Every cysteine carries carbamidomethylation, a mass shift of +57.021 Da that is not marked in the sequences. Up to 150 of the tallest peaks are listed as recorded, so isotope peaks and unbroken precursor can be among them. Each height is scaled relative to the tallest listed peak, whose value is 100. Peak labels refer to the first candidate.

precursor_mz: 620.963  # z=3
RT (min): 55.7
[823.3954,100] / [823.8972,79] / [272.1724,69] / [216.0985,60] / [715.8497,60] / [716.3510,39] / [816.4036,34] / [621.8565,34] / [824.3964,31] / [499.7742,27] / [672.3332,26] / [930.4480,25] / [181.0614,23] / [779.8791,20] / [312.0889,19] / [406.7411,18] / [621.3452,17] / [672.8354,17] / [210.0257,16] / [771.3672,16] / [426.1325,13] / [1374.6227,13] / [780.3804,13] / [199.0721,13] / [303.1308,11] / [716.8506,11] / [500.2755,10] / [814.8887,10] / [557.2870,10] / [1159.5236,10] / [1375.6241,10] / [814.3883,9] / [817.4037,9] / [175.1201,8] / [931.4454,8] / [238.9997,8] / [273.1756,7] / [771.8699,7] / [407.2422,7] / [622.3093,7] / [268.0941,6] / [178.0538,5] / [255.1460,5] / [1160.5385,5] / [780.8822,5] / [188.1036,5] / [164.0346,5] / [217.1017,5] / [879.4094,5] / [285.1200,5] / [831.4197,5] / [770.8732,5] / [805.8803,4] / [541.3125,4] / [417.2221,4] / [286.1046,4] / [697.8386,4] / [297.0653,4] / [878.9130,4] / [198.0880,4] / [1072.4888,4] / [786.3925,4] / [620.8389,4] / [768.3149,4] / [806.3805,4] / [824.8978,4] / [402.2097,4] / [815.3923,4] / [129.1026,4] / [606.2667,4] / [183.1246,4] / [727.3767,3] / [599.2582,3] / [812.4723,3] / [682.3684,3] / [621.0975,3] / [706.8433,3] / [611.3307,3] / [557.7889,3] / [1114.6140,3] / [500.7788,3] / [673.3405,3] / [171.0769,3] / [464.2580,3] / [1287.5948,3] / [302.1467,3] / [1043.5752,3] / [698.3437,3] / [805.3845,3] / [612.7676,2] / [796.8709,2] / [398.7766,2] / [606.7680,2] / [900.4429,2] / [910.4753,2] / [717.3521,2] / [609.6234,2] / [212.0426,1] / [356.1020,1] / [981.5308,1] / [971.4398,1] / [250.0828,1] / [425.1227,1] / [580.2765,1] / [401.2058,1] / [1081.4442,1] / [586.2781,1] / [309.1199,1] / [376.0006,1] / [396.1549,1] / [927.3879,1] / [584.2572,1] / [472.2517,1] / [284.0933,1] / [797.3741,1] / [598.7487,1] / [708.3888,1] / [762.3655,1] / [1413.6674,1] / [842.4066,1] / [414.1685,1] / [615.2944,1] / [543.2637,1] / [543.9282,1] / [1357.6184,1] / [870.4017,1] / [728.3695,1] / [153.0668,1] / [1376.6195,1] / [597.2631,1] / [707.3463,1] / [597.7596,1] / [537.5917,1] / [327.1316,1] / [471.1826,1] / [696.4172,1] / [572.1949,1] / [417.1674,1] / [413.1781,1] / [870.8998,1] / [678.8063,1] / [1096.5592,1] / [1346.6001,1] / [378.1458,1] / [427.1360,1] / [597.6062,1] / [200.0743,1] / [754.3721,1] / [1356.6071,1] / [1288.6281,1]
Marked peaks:
y1 +R: 175.1201
y2 +P: 272.1724
y4 +AE: 472.2517
y7 +LAR: 812.4723
y7(2+): 406.7411
y8(2+) +D: 464.2580
y9(2+) +A: 499.7742
y10(2+) +D: 557.2870
y12(2+) +TE: 672.3332
y13(2+) +S: 715.8497
y14(2+) +Q: 779.8791
y15(2+) +S: 823.3954
b2 +SQ: 216.0985
b3 +S: 303.1308
y2-NH3: 255.1460
y5-NH3: 611.3307
y6-NH3: 682.3684
y8-NH3: 910.4753
y13-NH3: 1413.6674
y13-H2O(2+): 706.8433
y14-H2O(2+): 770.8732
y14-NH3(2+): 771.3672
y15-H2O(2+): 814.3883
y16-NH3(2+): 878.9130
b2-H2O: 198.0880
b2-NH3: 199.0721
b3-H2O: 285.1200
b3-NH3: 286.1046
b4-H2O: 413.1781
a2: 188.1036
b2-NH3 M+1: 200.0743
b2 M+1: 217.1017
y2 M+1: 273.1756
y7(2+) M+1: 407.2422
y9(2+) M+1: 500.2755
y9(2+) M+2: 500.7788
y10(2+) M+1: 557.7889
y12(2+) M+1: 672.8354
y12(2+) M+2: 673.3405
y13-H2O(2+) M+1: 707.3463
y13(2+) M+1: 716.3510
y13(2+) M+2: 716.8506
y13(2+) M+3: 717.3521
y14-NH3(2+) M+1: 771.8699
y14(2+) M+1: 780.3804
y14(2+) M+2: 780.8822
y15-H2O(2+) M+1: 814.8887
y15-H2O(2+) M+2: 815.3923
y15(2+) M+1: 823.8972
y15(2+) M+2: 824.3964
y15(2+) M+3: 824.8978
y16-NH3(2+) M+1: 879.4094
Assignment: SQSQSTEDADLARAEPR (very high, 99%)
Mods: none
Theoretical neutral mass: 1859.8609 Da
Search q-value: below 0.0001
Species: Pseudomonas aeruginosa

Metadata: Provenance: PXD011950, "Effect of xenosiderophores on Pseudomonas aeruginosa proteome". organism=Pseudomonas aeruginosa PAO1. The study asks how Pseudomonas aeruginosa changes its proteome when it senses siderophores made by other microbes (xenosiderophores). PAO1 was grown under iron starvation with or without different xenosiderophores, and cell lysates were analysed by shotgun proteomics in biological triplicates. Conditions of this sample: strain: PAO1; material: cell lysate; medium: iron-starvation medium. The proteins underwent trypsin digestion. Instrument for these spectra: Q Exactive.